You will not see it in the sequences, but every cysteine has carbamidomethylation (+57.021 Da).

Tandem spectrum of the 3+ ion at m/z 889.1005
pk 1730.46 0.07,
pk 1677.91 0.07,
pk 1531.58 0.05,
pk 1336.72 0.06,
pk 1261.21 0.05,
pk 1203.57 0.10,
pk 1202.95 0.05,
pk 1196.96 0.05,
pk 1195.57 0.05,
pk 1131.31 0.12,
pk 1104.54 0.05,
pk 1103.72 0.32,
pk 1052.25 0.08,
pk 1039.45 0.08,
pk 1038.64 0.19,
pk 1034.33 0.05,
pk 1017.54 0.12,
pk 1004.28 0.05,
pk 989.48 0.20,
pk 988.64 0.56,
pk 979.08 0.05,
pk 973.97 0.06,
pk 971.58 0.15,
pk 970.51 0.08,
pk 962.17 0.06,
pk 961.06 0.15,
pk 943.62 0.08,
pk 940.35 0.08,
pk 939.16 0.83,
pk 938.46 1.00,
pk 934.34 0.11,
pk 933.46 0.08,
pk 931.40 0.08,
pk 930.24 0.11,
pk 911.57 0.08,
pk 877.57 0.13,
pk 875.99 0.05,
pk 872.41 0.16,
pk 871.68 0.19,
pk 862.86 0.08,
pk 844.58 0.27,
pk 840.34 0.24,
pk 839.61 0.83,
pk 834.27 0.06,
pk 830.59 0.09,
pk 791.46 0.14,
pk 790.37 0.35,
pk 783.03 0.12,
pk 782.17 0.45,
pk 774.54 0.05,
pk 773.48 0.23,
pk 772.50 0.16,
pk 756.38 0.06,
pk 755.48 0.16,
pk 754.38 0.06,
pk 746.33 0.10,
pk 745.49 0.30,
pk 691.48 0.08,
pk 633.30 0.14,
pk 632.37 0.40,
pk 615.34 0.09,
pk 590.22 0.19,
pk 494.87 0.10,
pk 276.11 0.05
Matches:
- NFNDVTVVVDPEDYDVVLNELEK, 0.99
Share of listed intensity explained: 61%; Bond coverage: 12 of 22; Precursor neutral mass: 2664.280 Da
Ion assignments: 938.46 = y16²⁺ | 839.61 = y14²⁺ | 782.17 = y13²⁺ | 632.37 = y5 | 790.37 = b7 | 1103.72 = b10 | 745.49 = y6 | 844.58 = y7 | 590.22 = b5 | 1038.64 = y18²⁺ | 772.50 = b7-H2O | 872.41 = b8-NH3 | 961.06 = b17²⁺ | 971.58 = b9-NH3 | 791.46 = b7 13C | 633.30 = y5 13C | 1017.54 = b18²⁺ | 746.33 = y6 13C | 494.87 = b9²⁺ | 1203.57 = y10-H2O | 615.34 = y5-NH3 | 830.59 = y14-H2O²⁺ | 943.62 = y8 | 911.57 = b16²⁺ | 970.51 = b9-H2O | 691.48 = b6 | 1677.91 = y14 | 1336.72 = y11 | 276.11 = y2 | 1195.57 = b21²⁺ | 1104.54 = b10 13C | 1202.95 = y21²⁺ | 979.08 = y17-H2O²⁺

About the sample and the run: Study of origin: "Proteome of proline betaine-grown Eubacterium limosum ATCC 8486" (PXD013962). Sample: Eubacterium limosum. Experimental condition: strain: ATCC 8486; material: cells; medium: defined medium with 50 mM proline betaine; treatment: growth substrate proline betaine. Protease for the digest: trypsin. Data acquired on Orbitrap Fusion. Fragment tolerance: 0.5 m/z.